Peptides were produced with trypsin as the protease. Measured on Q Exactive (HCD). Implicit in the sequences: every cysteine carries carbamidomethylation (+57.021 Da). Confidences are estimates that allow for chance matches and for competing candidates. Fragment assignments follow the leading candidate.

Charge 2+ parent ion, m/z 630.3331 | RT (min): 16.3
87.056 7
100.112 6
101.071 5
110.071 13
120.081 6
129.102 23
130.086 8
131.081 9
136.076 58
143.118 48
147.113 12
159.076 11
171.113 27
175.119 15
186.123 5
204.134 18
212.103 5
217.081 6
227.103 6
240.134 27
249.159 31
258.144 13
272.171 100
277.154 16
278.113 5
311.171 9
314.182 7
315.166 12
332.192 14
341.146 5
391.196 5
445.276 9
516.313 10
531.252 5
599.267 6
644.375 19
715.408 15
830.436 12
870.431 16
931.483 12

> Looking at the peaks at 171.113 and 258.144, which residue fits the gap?
The spacing of 87.031 matches serine (S), whose residue mass is 87.032.

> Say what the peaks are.
147.113: y1 +K
204.134: y2 +G
332.192: y3 +Q
445.276: y4 +L
516.313: y5 +A
644.375: y7 +GA
715.408: y8 +A
830.436: y9 +D
931.483: y10 +T
171.113: b2 +GL
258.144: b3 +S
129.102: y1-H2O
130.086: y1-NH3
186.123: y2-H2O
314.182: y3-H2O
315.166: y3-NH3
240.134: b3-H2O
311.171: b4-H2O
143.118: a2
131.081: internal SA-CO
159.076: internal SA
217.081: internal TD
101.071: immonium Q

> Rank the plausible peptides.
GLSATDAGAALQGK
Chance of being right: 99%

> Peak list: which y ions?
y1, y2, y3, y4, y5, y7, y8, y9 and y10.

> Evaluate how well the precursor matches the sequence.
Since the calculated m/z is 630.3331, the error works out to -0.1 ppm.